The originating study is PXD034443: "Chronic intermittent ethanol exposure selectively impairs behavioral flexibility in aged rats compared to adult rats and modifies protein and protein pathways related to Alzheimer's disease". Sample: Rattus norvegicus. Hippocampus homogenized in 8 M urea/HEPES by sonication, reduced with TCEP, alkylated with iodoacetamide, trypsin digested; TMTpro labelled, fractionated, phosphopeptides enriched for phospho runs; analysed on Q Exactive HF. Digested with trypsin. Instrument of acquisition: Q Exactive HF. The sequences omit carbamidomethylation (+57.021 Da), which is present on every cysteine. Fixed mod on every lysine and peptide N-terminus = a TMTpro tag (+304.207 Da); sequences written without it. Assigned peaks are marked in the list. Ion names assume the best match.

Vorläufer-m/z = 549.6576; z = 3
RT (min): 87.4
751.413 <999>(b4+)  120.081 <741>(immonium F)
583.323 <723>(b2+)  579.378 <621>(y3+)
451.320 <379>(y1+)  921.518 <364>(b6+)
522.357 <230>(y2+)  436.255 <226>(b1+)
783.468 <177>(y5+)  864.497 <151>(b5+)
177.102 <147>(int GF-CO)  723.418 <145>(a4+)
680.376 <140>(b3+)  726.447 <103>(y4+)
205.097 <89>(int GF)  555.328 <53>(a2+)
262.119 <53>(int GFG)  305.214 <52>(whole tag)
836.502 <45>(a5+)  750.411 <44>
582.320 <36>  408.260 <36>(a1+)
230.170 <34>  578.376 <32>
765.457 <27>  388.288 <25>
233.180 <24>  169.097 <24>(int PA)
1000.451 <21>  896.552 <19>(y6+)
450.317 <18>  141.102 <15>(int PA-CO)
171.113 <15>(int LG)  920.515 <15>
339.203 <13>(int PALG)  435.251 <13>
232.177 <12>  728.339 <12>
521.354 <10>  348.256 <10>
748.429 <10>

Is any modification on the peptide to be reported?
No modification to report.

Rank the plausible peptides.
MFPALGFGAK (0.99)

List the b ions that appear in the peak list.
b1, b2, b3, b4, b5 and b6.

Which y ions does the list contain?
y1, y2, y3, y4, y5 and y6.

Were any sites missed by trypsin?
Zero.